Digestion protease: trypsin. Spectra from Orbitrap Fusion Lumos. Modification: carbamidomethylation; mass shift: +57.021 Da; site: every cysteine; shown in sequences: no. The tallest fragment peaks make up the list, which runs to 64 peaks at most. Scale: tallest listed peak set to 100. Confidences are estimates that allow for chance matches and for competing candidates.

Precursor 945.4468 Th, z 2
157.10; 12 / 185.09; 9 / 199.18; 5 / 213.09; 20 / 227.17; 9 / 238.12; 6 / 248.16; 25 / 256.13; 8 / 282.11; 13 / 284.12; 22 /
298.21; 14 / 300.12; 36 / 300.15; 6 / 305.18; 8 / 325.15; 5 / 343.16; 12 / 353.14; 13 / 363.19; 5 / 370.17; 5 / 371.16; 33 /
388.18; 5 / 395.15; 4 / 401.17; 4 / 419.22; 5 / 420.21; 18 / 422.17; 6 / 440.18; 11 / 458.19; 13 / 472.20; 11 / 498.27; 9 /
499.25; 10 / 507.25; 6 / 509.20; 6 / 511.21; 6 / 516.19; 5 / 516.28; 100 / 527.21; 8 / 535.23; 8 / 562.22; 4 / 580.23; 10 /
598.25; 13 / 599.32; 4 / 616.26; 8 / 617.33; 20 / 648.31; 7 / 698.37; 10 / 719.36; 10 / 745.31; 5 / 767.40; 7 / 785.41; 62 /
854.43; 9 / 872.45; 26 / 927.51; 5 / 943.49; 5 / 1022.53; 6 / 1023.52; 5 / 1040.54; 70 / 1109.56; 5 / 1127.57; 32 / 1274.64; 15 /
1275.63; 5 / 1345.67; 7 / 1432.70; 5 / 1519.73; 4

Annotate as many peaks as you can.
248.16 y2 +TK; 305.18 y3 +G; 419.22 y4 +N; 516.28 y5 +P; 617.33 y6 +T; 785.41 y8 +PA; 872.45 y9 +S; 1040.54 y11 +PA; 1127.57 y12 +S; 1274.64 y13 +F; 1345.67 y14 +A; 1432.70 y15 +S; 1519.73 y16 +S; 185.09 b2 +SP; 300.12 b3 +D; 371.16 b4 +A; 458.19 b5 +S; 616.26 b7 +SA; 498.27 y5-H2O; 499.25 y5-NH3; 767.40 y8-H2O; 854.43 y9-H2O; 1022.53 y11-H2O; 1109.56 y12-H2O; 282.11 b3-H2O; 353.14 b4-H2O; 440.18 b5-H2O; 527.21 b6-H2O; 598.25 b7-H2O; 745.31 b8-H2O; 157.10 a2; 343.16 a4; 213.09 PD internal; 238.12 SPA-H2O internal; 256.13 SPA internal; 284.12 PDA internal; 370.17 TPNG internal

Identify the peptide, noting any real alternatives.
SPDASSAFSPASPATPNGTK
How sure: firm

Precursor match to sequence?
Calculated m/z: 945.4474; error: -0.7 ppm.

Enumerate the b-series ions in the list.
b2, b3, b4, b5 and b7.

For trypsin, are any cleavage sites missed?
The peptide contains none.